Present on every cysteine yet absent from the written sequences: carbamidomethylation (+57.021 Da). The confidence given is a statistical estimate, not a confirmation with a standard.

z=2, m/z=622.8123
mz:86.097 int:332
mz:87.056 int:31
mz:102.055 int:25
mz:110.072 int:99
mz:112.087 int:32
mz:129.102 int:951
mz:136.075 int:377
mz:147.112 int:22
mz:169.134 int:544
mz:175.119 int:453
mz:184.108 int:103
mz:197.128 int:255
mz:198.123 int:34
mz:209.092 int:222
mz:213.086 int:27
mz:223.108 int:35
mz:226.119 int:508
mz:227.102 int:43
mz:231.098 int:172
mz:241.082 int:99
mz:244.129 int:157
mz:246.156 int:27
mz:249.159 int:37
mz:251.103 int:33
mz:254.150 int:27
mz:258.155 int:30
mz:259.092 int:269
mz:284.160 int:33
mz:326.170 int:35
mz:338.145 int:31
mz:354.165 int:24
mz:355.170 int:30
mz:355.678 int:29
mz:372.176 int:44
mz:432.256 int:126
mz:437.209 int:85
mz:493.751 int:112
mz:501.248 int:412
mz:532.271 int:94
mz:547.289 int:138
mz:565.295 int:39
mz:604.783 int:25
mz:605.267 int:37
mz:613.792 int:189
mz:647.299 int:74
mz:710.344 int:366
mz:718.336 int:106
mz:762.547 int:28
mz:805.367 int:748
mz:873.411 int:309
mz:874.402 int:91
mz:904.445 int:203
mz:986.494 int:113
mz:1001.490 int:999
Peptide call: DKPVSADELDR - 99%
Modifications: none
Backbone bonds with an ion: 7 of 10
Protein match: Peptidase, M16 family (CCNA_02721, A0A0H3CCX1)
Protein positions: 888-898
Organism: Caulobacter vibrioides
Observed mass: 1243.610 Da
Peak annotations:
y1: 175.119
y4: 532.271
y5: 647.299
y6: 718.336
y7: 805.367
y9: 1001.490
y9^2+: 501.248
y10^2+: 565.295
b2: 244.129
b2-H2O: 226.119
b2-NH3: 227.102
int(PV-CO): 169.134
int(PV): 197.128
int(PVS): 284.160
imm. L/I: 86.097
imm. E: 102.055
imm. R-NH3: 112.087
Looks chimeric with: EELYYDKER (2+, m/z 622.79): b2 259.092, b3 372.176, y3 432.256, y5 710.344, y6 873.411, y7 986.494

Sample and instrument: Sample origin: Caulobacter vibrioides. Conditions of this sample: strain: NA1000 derivative; material: cells; extract: anti-FLAG co-immunoprecipitation after formaldehyde crosslinking. Digest: trypsin. Fragmentation by HCD; spectra measured on Q Exactive Plus.